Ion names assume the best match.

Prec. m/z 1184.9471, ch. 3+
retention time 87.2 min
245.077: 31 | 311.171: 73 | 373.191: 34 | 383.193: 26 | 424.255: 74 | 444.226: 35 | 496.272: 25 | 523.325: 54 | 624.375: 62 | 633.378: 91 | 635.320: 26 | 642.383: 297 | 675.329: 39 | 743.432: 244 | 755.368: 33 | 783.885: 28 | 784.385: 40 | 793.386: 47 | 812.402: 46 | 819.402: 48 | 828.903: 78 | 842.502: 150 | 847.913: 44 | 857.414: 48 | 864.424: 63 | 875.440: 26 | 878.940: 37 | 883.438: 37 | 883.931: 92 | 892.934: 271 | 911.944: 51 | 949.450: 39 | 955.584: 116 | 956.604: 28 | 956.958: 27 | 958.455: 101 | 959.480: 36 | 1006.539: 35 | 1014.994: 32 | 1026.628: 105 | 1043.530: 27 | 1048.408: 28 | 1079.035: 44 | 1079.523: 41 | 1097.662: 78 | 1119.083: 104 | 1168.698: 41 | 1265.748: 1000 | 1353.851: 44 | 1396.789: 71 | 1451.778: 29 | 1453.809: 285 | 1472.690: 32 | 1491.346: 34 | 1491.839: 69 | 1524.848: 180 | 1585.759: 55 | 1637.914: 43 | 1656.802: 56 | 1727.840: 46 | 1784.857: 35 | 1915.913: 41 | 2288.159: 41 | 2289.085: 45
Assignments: 642.38 = y_6; 743.43 = y_7; 842.50 = y_8; 955.58 = y_9; 1026.63 = y_10; 1097.66 = y_11; 1168.70 = y_12; 1265.75 = y_13; 633.38 = y_13²⁺; 1396.79 = y_14; 1453.81 = y_15; 1524.85 = y_16; 1048.41 = b_9; 1472.69 = b_13; 1585.76 = b_14; 793.39 = b_14²⁺; 1656.80 = b_15; 828.90 = b_15²⁺; 1727.84 = b_16; 864.42 = b_16²⁺; 1784.86 = b_17; 892.93 = b_17²⁺; 1915.91 = b_18; 958.46 = b_18²⁺; 1014.99 = b_19²⁺; 1079.04 = b_21²⁺; 624.38 = y_6-H2O; 1451.78 = y_29-NH3²⁺; 784.39 = b_14-H2O²⁺; 883.93 = b_17-H2O²⁺; 949.45 = b_18-H2O²⁺; 245.08 = int. DE; 311.17 = int. PAAA; 373.19 = int. AGMI; 383.19 = int. PADV; 424.26 = int. PAAAL; 523.33 = int. PAAALV
Ranking:
1) FADENGYNHPLTLLAAGMIAGMPAAALVTPADVIK | very strong, 99%
PTMs: none
Calculated mass: 3551.8156 Da
Explained intensity: 79%
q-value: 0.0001
Source protein: Calcium-binding mitochondrial carrier protein Aralar1 (PSYICH_LOCUS9443, A0A9P0GAA9)
Residues: 362-396
Taxon: Psylliodes chrysocephalus
Residues whose order the peaks leave open: F1-H9, P10-L13, P30-K35

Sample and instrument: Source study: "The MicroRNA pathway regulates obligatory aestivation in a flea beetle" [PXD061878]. Sample: Psylliodes chrysocephalus. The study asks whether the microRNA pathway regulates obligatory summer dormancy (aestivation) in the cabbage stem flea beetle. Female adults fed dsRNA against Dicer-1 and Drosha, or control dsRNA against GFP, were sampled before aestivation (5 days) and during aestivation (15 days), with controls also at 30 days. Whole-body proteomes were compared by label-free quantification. The sample: material: whole body, adult females (pool of 4). Cleaved with trypsin. Which instrument and fragmentation? Q Exactive and HCD.